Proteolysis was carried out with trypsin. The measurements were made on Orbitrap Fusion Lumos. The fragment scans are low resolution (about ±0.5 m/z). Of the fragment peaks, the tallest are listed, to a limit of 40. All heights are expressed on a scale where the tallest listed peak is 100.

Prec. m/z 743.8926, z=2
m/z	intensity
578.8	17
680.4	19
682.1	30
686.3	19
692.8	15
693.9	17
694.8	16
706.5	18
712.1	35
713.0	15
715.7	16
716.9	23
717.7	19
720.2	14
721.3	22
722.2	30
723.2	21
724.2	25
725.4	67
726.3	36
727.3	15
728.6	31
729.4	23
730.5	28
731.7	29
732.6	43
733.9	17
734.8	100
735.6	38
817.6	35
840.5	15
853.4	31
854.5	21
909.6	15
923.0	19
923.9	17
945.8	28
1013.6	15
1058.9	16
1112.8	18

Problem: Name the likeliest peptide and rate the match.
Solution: VEAELQSQGAVLDK
Chance of being right: 0.99

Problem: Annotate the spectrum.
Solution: 730.5 -> y7; 817.6 -> y8 +S; 945.8 -> y9 +Q; 1058.9 -> y10 +L; 1013.6 -> b10; 1112.8 -> b11 +V; 734.8 -> p-H2O++